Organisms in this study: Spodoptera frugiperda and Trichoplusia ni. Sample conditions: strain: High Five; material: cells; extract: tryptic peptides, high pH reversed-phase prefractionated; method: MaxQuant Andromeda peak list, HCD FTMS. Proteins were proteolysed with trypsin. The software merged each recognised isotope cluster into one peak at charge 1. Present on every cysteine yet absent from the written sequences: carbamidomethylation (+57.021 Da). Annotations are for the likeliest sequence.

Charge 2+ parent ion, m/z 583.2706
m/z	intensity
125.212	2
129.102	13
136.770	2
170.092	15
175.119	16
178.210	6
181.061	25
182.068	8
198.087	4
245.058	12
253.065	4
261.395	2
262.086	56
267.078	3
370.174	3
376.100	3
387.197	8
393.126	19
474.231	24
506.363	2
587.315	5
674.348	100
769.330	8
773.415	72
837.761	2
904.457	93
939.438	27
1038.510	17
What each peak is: 175.119 is y1 +R, 387.197 is y3 +PD, 474.231 is y4 +S, 587.315 is y5 +L, 674.348 is y6 +S, 773.415 is y7 +V, 904.457 is y8 +M, 262.086 is b2 +NM(ox), 393.126 is b3 +M, 370.174 is y3-NH3, 198.087 is b2-CH4SO, 245.058 is b2-NH3, 376.100 is b3-NH3
Call: NM(ox)MVSLSPDR
Assignment confidence: 99%
Modifications: oxidation on M2
Elemental formula: C46H80N14O17S2
Calculated mass: 1164.5267 Da
Intensity explained: 75%
Measured neutral mass: 1164.527 Da
Order not shown by the fragments: N1-M2, P8-D9